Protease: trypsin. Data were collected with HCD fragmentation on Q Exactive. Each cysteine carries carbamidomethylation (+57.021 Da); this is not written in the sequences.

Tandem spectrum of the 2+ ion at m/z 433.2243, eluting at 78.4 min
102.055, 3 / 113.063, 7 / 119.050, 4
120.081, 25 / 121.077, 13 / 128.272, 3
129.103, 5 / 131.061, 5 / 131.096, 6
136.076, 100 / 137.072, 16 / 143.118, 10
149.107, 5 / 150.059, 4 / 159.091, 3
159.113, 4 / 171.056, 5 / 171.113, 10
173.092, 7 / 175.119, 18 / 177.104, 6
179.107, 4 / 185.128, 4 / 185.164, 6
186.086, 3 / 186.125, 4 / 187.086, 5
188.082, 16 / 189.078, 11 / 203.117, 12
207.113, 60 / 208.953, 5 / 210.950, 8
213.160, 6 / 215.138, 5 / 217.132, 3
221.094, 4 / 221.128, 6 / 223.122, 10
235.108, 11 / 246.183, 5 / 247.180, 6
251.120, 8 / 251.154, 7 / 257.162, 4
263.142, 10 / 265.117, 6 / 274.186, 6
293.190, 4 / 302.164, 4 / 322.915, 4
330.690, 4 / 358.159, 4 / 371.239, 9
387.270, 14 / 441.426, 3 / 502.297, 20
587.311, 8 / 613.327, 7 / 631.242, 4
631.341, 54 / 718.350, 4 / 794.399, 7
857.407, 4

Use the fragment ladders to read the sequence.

Precursor: m/z 433.2243; charge: 2+; neutral mass: 864.434 Da.

Here is the y series, read from the C-terminus and starting from water plus a proton (19.018):
y1 175.119: +156.101 = R
y2 274.186: +99.067 = V
y3 387.270: +113.084 = L/I
y4 502.297: +115.027 = D
y5 631.341: +129.044 = E
y6 794.399: +163.058 = Y
From the last y ion to the whole peptide (MH+): 71.04 = A

The peptide assignment is AYEDLVR, for which the calculated mass is 864.434 Da. The ladders do not distinguish L from I.

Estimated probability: 0.99
Labelled peaks: Imm-E 102.055; Imm-Y 136.076; y(1)+ 175.119; internal-LV-CO 185.164; a(2)+ 207.113; internal-LV 213.160; b(2)+ 235.108; y(2)-NH3+ 257.162; y(2)+ 274.186; internal-EDL 358.159; y(3)+ 387.270; y(4)+ 502.297; y(5)-H2O+ 613.327; y(5)+ 631.341; y(6)+ 794.399